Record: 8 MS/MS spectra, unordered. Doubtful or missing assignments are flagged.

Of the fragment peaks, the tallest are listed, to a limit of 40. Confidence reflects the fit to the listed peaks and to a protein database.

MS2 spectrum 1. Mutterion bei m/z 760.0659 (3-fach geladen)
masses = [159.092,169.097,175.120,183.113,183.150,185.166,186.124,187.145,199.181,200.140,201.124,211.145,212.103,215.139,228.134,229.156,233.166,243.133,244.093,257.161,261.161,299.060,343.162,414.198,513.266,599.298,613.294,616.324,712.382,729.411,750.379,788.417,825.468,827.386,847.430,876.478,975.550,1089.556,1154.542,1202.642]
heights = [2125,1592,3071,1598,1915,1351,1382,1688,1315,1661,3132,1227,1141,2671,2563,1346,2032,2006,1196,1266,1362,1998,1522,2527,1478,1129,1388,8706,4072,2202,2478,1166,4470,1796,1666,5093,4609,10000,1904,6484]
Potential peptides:
#1 [Carbamidomethyl]-LGDAVEQGVINNSVLGYFIGR: 40%
Neutral mass: 2277.176 Da
Labelled peaks:
y1 175.12
y6 712.38
y7 825.47
b2 228.13
b3 343.16
b4 414.20
b5 513.27
b8 827.39
a2 200.14
int. GDA 244.09

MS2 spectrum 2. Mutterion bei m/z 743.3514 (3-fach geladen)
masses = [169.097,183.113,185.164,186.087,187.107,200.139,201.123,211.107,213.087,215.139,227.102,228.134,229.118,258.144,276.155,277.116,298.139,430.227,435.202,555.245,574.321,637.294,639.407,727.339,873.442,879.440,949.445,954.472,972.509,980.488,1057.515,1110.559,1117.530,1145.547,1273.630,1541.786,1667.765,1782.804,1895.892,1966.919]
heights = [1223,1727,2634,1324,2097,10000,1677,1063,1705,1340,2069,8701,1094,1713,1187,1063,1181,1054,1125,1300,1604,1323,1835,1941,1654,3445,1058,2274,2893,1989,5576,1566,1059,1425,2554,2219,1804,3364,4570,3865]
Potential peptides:
#1 VQ[Deamidated]SC[Carbamidomethyl]PDPAVYGVVQSGDHVGR: 25%
#2 VQSC[Carbamidomethyl]PDPAVYGVVQSGDHVGR picked at isotope +1: 5%
Neutral mass: 2227.032 Da
Labelled peaks for the leading candidate:
y7 727.34
y9 954.47
y11 1110.56
y12 1273.63
b2 229.12
b2-H2O 211.11
b3-H2O 298.14
a2 201.12

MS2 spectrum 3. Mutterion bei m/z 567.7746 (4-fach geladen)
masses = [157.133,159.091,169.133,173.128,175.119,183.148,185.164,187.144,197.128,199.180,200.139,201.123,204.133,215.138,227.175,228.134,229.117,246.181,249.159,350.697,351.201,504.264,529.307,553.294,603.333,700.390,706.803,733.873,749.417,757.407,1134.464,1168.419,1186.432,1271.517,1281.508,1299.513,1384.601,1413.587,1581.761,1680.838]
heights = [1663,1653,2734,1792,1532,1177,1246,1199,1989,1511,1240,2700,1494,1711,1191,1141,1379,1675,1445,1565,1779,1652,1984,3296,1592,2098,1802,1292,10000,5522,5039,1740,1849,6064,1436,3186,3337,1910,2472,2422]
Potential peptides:
#1 GGC[Carbamidomethyl]EAIVDTGTSLLVGPVEEVK, carrying a calcium ion in place of two protons (+37.947 Da) at an undetermined site: 40%
Neutral mass: 2267.069 Da
Labelled peaks:
y2 246.18
y4 504.26
y5 603.33
y6 700.39
y6^2 350.70
y7 757.41
y15 1581.76
y16 1680.84
b12 1186.43
b13 1299.51
b12-H2O 1168.42
b13-H2O 1281.51
a13 1271.52

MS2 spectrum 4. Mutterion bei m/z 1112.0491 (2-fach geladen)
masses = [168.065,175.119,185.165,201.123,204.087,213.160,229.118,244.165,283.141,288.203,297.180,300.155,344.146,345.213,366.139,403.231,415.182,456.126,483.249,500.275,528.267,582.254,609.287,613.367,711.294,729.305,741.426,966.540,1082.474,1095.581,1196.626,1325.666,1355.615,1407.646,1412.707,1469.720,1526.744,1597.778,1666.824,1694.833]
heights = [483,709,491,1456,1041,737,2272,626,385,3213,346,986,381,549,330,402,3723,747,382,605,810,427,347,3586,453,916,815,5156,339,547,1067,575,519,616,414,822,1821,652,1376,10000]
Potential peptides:
#1 DLADLPAGGSETEPQGAPIDLR picked at isotope +1: 99%
Matched intensity: 78%
Bond coverage: 17 of 21
Taxon: Mus musculus
Neutral mass: 2222.084 Da (M+1 peak)
Labelled peaks:
y1 175.12
y2 288.20
y3 403.23
y5 613.37
y7 741.43
y9 966.54
y10 1095.58
y11 1196.63
y12 1325.67
y13 1412.71
y14 1469.72
y15 1526.74
y16 1597.78
y17 1694.83
b2 229.12
b3 300.16
b4 415.18
b5 528.27
a2 201.12
a5 500.28
int. PQG 283.14

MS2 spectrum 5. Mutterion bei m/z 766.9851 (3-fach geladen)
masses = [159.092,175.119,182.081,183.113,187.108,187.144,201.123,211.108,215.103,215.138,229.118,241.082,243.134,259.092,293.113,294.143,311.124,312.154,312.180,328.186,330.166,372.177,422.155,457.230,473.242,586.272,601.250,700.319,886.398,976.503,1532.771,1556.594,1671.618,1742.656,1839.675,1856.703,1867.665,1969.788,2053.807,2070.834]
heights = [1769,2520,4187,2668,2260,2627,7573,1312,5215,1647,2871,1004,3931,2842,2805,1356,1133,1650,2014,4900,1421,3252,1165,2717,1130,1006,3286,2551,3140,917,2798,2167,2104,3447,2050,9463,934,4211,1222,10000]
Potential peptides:
#1 EVTINADTTC[Carbamidomethyl]GNDWVC[Carbamidomethyl]EHR + a sodium ion in place of a proton (+21.982 Da) (site open): 90%
Neutral mass: 2297.933 Da
Labelled peaks:
y1 175.12
y2 312.18
y4 601.25
y5 700.32
y6 886.40
y12 1556.59
y13 1671.62
y14 1742.66
y15 1856.70
y16 1969.79
y17 2070.83
b2 229.12
b3 330.17
y15-NH3 1839.68
y17-NH3 2053.81
b2-H2O 211.11
b3-H2O 312.15
a2 201.12
int. TI-CO 187.14
int. TI 215.14
Imm-W 159.09

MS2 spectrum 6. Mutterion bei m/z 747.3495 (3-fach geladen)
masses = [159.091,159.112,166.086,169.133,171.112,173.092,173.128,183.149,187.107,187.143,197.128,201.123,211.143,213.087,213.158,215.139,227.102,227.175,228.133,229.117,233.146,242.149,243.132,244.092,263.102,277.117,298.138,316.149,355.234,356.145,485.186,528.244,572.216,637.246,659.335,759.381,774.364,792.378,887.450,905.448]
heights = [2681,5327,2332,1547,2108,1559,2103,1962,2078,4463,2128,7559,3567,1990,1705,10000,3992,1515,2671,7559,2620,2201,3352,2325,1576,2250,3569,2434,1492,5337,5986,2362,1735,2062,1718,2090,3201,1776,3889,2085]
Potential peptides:
#1 VESVFETLVEDSPEEESTLT: 90%
Matched intensity: 47%
Bond coverage: 5 of 19
Taxon: Mus musculus
Neutral mass: 2239.027 Da
Labelled peaks:
y2 233.15
b2 229.12
b3 316.15
b7 792.38
b8 905.45
y2-H2O 215.14
b3-H2O 298.14
b7-H2O 774.36
b8-H2O 887.45
a2 201.12
int. PEE 356.15
int. PEEE 485.19
int. PEEES 572.22

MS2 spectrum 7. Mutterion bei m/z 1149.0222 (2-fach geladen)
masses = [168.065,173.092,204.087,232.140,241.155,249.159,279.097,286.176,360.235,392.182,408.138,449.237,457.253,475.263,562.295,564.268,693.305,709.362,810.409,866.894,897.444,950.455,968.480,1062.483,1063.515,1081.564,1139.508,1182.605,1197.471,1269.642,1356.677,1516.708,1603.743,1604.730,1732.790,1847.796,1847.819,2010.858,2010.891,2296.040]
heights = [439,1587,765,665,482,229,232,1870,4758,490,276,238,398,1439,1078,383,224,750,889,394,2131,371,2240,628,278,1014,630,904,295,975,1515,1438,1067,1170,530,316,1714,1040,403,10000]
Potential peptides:
#1 TALYDESC[Carbamidomethyl]SSTLASTFSN[Deamidated]GRK picked at isotope +1: 80%
Neutral mass: 2296.030 Da (M+1 peak)
Labelled peaks:
y3 360.24
y4 475.26
y5 562.30
y6 709.36
y7 810.41
y8 897.44
y9 968.48
y10 1081.56
y11 1182.61
y12 1269.64
y13 1356.68
y14 1516.71
y15 1603.74
y16 1732.79
y16^2 866.89
y17 1847.82
y18 2010.86
y19^2 1062.48
b2 173.09
b3 286.18
b4 449.24
b5 564.27
b6 693.31
y4-H2O 457.25
b11-H2O 1197.47
precursor-H2O^2 1139.51
precursor 2296.04
int. YD 279.10
int. LYD 392.18
int. YDE 408.14

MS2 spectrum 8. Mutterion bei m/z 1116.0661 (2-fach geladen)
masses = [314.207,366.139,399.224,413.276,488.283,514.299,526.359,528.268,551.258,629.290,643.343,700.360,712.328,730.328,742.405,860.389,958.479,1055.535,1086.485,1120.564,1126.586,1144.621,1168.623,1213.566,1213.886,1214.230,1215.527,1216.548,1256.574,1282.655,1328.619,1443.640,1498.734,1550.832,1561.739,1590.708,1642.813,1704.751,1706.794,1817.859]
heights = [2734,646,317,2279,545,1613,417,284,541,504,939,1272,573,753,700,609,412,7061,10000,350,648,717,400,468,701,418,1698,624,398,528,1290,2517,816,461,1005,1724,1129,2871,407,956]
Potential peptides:
#1 SLLVINFDLEPEC[Carbamidomethyl]PDAELR picked at isotope +1: 90%
Matched intensity: 55%
Bond coverage: 11 of 18
Taxon: Mus musculus
Neutral mass: 2230.118 Da (M+1 peak)
Labelled peaks:
y4 488.28
y6 700.36
y7 860.39
y9 1086.49
y10 1215.53
y11 1328.62
y12 1443.64
y13 1590.71
y14 1704.75
b3 314.21
b4 413.28
b5 526.36
b10 1144.62

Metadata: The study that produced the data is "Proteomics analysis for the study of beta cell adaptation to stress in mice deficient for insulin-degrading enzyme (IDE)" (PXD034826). Sampled organism(s): Mus musculus. Digestion: trypsin. Instrument = timsTOF. Where isotope peaks gave a fragment's charge, it was converted to its singly charged m/z.